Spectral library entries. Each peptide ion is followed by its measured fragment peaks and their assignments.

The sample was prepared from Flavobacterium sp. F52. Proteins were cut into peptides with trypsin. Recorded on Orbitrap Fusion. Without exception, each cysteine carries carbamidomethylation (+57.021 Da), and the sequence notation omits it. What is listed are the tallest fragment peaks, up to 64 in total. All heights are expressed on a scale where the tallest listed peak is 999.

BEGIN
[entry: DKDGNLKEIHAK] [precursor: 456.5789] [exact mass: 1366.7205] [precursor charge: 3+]
#mass,relative abundance,Annotation
218.151,79,y2
271.620,61,
296.152,59,
341.791,58,
355.159,54,
355.209,72,y3
380.192,71,internal-EIH
380.532,60,
381.207,64,
384.200,92,
386.174,72,
400.186,58,
406.711,55,
410.188,57,
410.750,79,y7-H2O^2
412.560,189,
418.237,150,y11^3
419.758,90,y7^2
421.896,72,
422.236,83,
442.560,56,
450.573,100,p-H2O^3
451.237,291,
454.233,113,
468.291,165,y4
488.247,69,
493.266,59,
497.284,59,
505.289,166,y9^2
509.278,63,
524.244,144,
525.710,56,
530.214,82,b5
553.279,74,
553.790,76,
554.295,116,y10-NH3^2
561.248,70,
561.796,125,
562.803,999,y10^2
570.296,66,
570.792,89,
575.805,83,b10^2
576.295,55,
577.299,55,
579.317,55,y5-H2O
582.259,76,
594.812,55,
597.335,366,y5
597.817,56,
600.286,77,
612.310,67,
615.306,54,
620.317,162,
626.276,89,b6-NH3
626.850,117,y11^2
632.348,81,
644.310,73,
654.292,57,
660.324,67,
713.414,56,
725.428,302,y6
726.422,82,
737.362,65,
771.400,84,b7
END
Posterior probability: 0.99

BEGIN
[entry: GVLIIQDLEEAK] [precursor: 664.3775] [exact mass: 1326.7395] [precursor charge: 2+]
#mass,relative abundance,Annotation
218.152,51,y2
225.162,40,
227.175,29,internal-LI
242.190,23,a3
270.181,299,b3
283.138,28,
329.179,29,y3-H2O
338.245,35,
347.192,35,y3
353.215,36,
355.268,67,a4
357.176,45,internal-IQD
371.227,36,
383.265,215,b4
402.232,67,
424.254,31,
473.249,55,y8^2
476.233,104,y4
487.204,38,internal-DLEE
489.270,23,
494.280,25,
496.239,31,
496.346,61,b5
503.286,34,
507.797,25,
551.307,26,
555.825,28,
558.236,25,
571.325,33,
586.332,58,y10^2
589.321,116,y5
599.299,47,
606.322,32,
606.819,69,
615.259,28,
615.328,29,
615.829,103,
642.345,31,
646.337,38,
646.836,51,
655.349,110,
655.863,86,p-NH3^2
655.870,57,
666.395,28,
686.294,26,
686.406,141,
700.347,30,
704.342,280,y6
728.340,39,
773.438,165,
800.483,34,
814.389,82,y7-H2O
815.377,146,y7-NH3
825.467,26,
832.404,714,y7
841.425,34,
844.477,234,
945.486,999,y8
957.554,36,
1014.580,160,
1058.573,335,y9
1102.599,34,
1127.666,25,
1171.653,53,y10
END
Posterior probability: 0.99

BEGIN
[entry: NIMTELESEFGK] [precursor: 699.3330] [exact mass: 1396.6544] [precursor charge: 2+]
#mass,relative abundance,Annotation
200.143,114,a2
217.136,40,
228.136,269,b2
249.174,40,
342.148,37,b3-NH3
344.128,47,internal-MTE-H2O
351.201,149,y3
359.175,242,b3
362.135,43,internal-MTE
442.208,78,b4-H2O
460.221,151,b4
480.245,81,y4
554.234,38,
563.769,36,
567.278,256,y5
568.273,180,
571.253,95,b5-H2O
571.346,54,
576.252,55,
576.761,92,y10-H2O^2
577.777,118,
585.768,191,y10^2
590.757,40,
601.005,178,
601.348,182,
604.264,51,
633.305,84,y11-H2O^2
638.801,73,
639.036,37,
639.293,76,
642.308,57,y11^2
647.298,173,
647.808,102,
661.297,62,
673.808,76,
678.302,72,y6-H2O
681.817,54,
682.298,35,
682.822,88,
684.337,65,b6-H2O
685.313,59,b6-NH3
690.324,183,p-H2O^2
690.826,327,p-NH3^2
691.764,39,
696.314,434,y6
702.349,67,b6
733.888,82,
740.337,34,
770.950,58,
809.402,613,y7
852.482,34,
855.469,39,
887.420,35,
901.014,231,
911.997,38,
920.449,42,y8-H2O
938.444,427,y8
944.018,45,
1021.476,67,y9-H2O
1039.488,999,y9
1042.512,70,
1152.516,41,y10-H2O
1170.531,875,y10
1293.595,39,
END
Posterior probability: 0.99

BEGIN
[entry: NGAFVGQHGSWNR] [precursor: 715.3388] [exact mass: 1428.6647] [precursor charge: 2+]
#mass,relative abundance,Annotation
226.091,82,
243.110,72,b3
297.156,51,
390.178,253,b4
433.696,54,
471.218,122,y8^2
487.245,52,
503.244,58,
503.739,51,
508.764,52,
520.749,97,y9^2
521.252,215,
529.260,54,
546.257,101,b6
556.257,50,
562.269,78,y4
577.757,53,
578.752,67,
579.274,51,
585.770,126,y10-NH3^2
588.312,61,
594.286,399,y10^2
604.287,63,
613.776,56,
616.310,52,
616.800,65,
619.293,731,y5
629.810,147,y11^2
630.304,226,
638.325,66,
658.313,233,y12^2
658.825,383,
663.314,122,
670.952,52,
671.799,139,
674.327,59,b7
684.312,91,
685.816,72,
693.303,122,
693.818,165,
697.360,60,
697.818,101,
698.311,83,
698.316,106,
698.341,82,
699.310,112,
705.842,58,
706.333,79,p-H2O^2
706.822,758,p-NH3^2
707.325,776,p-NH3^2 isotope
717.362,619,
717.418,52,
756.351,419,y6
810.392,59,
811.379,163,b8
833.372,71,
884.408,131,y7
907.443,54,
924.406,105,y8-NH3
926.398,75,
941.429,999,y8
1040.497,233,y9
1061.517,65,
1187.565,161,y10
END
Posterior probability: 0.99

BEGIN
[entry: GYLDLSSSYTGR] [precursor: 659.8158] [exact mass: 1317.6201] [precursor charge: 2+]
#mass,relative abundance,Annotation
334.139,62,
378.666,92,
381.207,140,
402.241,63,
429.190,93,
438.695,67,
440.239,64,
446.178,61,
447.254,96,
449.201,83,b4
450.202,116,
464.709,100,
474.264,102,
477.266,87,
487.233,67,
496.247,98,y4
544.248,299,
550.275,68,
582.314,96,
583.282,70,y5
589.188,64,
615.771,67,
619.301,66,
619.787,66,
638.781,61,
638.798,121,
638.814,76,
642.338,64,
644.819,103,
645.296,164,
650.801,134,p-H2O^2
651.309,182,p-NH3^2
651.792,132,
651.825,209,
653.844,163,
661.776,63,
662.316,67,
670.311,452,y6
713.367,68,
727.882,104,
730.371,67,
739.347,66,
740.337,117,
744.378,87,
755.888,265,
756.400,156,
756.879,66,
757.344,999,y7
761.412,62,
770.379,63,
774.341,96,
774.401,67,
784.403,70,
791.414,165,
791.910,224,
847.948,199,
857.373,117,
870.431,509,y8
906.505,62,
947.423,74,
967.439,72,y9-H2O
985.457,467,y9
1077.547,67,
1098.541,97,y10
END
Posterior probability: 0.99